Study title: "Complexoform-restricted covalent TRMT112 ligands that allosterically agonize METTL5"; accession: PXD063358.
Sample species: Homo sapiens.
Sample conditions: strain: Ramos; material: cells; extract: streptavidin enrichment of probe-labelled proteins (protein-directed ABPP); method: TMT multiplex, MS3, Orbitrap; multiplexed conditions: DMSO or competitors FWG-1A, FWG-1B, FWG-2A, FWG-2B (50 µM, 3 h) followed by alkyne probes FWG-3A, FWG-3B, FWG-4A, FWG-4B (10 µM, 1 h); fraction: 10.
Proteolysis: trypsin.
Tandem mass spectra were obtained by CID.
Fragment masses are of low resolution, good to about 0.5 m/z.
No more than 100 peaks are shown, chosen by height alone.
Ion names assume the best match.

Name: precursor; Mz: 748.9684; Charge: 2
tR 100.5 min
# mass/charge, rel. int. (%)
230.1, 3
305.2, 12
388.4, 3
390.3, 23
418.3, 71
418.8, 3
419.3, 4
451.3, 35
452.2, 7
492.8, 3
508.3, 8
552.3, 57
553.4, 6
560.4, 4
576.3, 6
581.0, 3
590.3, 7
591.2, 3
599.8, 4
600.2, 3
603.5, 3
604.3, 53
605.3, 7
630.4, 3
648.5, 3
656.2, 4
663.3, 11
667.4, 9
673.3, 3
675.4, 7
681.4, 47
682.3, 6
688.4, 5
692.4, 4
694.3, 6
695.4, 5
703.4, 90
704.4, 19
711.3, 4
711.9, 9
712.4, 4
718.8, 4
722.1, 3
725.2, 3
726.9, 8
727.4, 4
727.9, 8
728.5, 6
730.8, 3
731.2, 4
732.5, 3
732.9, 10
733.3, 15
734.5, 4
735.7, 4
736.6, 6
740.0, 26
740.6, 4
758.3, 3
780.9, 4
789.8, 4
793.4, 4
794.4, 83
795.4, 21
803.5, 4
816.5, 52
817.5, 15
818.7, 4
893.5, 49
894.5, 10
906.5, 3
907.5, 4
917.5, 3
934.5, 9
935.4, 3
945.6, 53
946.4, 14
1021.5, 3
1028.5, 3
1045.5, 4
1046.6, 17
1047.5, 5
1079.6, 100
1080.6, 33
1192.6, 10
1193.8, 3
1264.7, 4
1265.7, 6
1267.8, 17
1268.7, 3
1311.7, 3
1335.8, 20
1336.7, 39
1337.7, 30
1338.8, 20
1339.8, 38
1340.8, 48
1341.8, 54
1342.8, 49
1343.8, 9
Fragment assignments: 451.3 is y1 +K[+304.2071], 552.3 is y2 +T, 681.4 is y3 +E, 794.4 is y4 +L, 893.5 is y5 +V, 1079.6 is y6 +W, 418.3 is b1 +[+304.2071]-L, 604.3 is b2 +W, 703.4 is b3 +V, 816.5 is b4 +L, 945.6 is b5 +E, 1046.6 is b6 +T, 663.3 is y3-H2O, 1028.5 is b6-H2O, 390.3 is a1, 576.3 is a2, 675.4 is a3, 917.5 is a5, 740.0 is parent-H2O++, 452.2 is y1 iso1, 553.4 is y2 iso1, 605.3 is b2 iso1, 682.3 is y3 iso1, 704.4 is b3 iso1, 795.4 is y4 iso1, 817.5 is b4 iso1, 894.5 is y5 iso1, 946.4 is b5 iso1, 1047.5 is b6 iso1, 1080.6 is y6 iso1
Best candidate: [+304.2071]-LWVLETK[+304.2071]
Probability correct: 99%
Next best: n/a
Modified residues: a TMTpro tag on the N-terminus and a TMTpro tag on K7
Molecular formula: C59[13C]14H119N11[15N]4O17
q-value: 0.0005
Protein match: WD repeat-containing protein 43 (WDR43, Q15061)
Position in protein: 192-198
Precursor neutral mass: 1495.922 Da